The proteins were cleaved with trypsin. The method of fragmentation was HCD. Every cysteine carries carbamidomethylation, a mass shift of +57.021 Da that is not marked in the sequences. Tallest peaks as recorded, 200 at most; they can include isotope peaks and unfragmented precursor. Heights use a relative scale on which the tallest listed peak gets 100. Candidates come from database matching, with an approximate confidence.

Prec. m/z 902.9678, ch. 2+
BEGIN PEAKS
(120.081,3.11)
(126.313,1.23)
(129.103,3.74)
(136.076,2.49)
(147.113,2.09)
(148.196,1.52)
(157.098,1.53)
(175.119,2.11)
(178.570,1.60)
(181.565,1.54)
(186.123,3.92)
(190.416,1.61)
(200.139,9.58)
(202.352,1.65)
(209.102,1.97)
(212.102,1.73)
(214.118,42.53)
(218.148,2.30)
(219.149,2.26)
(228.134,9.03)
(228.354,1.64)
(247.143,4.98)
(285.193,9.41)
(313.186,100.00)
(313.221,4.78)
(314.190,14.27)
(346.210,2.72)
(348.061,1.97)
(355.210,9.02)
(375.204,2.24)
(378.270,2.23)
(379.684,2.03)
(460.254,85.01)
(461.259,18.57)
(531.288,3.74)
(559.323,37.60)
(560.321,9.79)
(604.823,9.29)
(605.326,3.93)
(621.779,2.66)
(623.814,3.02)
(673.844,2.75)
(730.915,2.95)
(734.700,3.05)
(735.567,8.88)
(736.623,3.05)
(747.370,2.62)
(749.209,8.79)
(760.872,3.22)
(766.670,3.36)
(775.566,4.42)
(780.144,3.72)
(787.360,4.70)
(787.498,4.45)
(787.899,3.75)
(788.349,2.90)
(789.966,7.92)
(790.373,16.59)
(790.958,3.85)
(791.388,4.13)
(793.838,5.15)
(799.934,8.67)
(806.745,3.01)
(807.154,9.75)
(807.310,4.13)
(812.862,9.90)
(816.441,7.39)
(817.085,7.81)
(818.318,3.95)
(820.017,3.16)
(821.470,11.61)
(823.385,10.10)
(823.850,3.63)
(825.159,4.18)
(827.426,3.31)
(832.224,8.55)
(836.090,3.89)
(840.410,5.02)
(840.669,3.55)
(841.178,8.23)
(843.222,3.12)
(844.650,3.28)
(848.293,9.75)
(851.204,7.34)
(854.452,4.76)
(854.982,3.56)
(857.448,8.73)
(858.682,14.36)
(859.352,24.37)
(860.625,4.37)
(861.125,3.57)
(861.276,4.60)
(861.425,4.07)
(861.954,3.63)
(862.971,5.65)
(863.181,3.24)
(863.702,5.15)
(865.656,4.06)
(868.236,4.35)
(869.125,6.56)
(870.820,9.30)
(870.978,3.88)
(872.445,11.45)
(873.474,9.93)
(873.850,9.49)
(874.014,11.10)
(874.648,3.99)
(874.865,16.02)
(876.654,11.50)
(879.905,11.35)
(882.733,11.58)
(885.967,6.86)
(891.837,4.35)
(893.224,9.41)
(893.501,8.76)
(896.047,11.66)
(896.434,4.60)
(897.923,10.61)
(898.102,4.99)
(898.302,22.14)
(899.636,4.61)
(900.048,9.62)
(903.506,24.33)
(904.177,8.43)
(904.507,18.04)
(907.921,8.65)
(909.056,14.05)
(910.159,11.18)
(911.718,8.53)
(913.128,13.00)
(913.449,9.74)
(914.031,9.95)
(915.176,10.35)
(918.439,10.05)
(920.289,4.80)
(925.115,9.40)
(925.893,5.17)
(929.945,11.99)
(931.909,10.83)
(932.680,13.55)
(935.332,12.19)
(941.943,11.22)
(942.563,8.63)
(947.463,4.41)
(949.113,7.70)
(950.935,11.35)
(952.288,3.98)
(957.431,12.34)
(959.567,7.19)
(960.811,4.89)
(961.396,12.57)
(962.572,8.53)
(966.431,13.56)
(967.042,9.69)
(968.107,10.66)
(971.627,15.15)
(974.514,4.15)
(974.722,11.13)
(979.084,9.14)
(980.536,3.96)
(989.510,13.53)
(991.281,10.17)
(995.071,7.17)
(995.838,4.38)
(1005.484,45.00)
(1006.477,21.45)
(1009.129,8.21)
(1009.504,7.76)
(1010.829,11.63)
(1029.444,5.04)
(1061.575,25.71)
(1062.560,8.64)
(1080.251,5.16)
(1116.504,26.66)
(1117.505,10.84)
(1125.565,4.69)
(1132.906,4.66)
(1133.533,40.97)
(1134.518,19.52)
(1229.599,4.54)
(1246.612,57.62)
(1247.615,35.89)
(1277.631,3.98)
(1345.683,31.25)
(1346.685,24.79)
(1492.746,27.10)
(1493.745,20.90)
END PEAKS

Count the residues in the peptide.
16 residues in total.

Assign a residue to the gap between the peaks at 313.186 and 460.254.
The separation is 147.068, consistent with phenylalanine (F) at residue mass 147.068.

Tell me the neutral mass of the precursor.
Using (m/z − 1.00728) × 2, the mass is 1803.921 Da.

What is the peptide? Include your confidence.
[+43.0058]-GIVFVIQSQSNSFHAK
Estimated probability: 0.99
Runners-up: n/a

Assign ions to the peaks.
imm F at 120.081, y(1)-H2O at 129.103, y(1) at 147.113, a(2) at 186.123, y(2)-H2O at 200.139, b(2) at 214.118, y(2) at 218.148, a(3) at 285.193, b(3) at 313.186, b(3) isotope at 314.190, internal VFV at 346.210, y(3) at 355.210, b(4) at 460.254, b(4) isotope at 461.259, b(5) at 559.323, b(5) isotope at 560.321, y(11)^2+ at 623.814, y(14)-NH3^2+ at 787.899, y(7) at 790.373, y(8) at 918.439, y(9) at 1005.484, y(10)-NH3 at 1116.504, y(10)-NH3 isotope at 1117.505, y(10) at 1133.533, y(11)-NH3 at 1229.599, y(11) at 1246.612, y(11) isotope at 1247.615, y(12) at 1345.683, y(12) isotope at 1346.685, y(13) at 1492.746, y(13) isotope at 1493.745

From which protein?
Beta-1,3-glucosyltransferase (B3GLCT, Q6Y288), residues 57 to 72.